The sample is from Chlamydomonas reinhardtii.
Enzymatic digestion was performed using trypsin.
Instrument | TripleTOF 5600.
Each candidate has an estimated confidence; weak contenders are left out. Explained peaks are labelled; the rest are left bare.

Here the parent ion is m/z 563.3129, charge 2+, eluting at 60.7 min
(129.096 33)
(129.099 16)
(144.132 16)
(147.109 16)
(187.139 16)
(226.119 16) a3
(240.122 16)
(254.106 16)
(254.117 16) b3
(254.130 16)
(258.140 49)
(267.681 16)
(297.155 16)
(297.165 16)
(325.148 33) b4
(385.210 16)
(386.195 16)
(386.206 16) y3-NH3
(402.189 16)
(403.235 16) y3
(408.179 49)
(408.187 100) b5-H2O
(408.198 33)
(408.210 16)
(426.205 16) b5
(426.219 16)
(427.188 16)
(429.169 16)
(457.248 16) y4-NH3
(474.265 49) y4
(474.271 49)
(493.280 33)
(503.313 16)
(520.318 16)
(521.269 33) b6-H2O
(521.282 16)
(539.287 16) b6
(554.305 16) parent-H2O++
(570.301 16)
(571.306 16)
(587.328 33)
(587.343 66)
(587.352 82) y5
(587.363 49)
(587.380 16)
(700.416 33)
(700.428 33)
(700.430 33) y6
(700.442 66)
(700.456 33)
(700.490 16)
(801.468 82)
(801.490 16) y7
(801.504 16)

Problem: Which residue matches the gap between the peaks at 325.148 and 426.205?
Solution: Observed difference: 101.057. Matching residue: threonine (T). Residue mass: 101.048.

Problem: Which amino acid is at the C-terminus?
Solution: Residue: lysine (K).

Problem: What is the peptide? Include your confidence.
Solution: [Gln->pyro-Glu]-QAAATILAQQK
Posterior probability: 0.99
Alternative assignments: none found

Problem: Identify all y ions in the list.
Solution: y3, y4, y5, y6 and y7.

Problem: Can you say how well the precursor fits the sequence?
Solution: The m/z should be 563.3168 in theory, so the error is -6.9 ppm.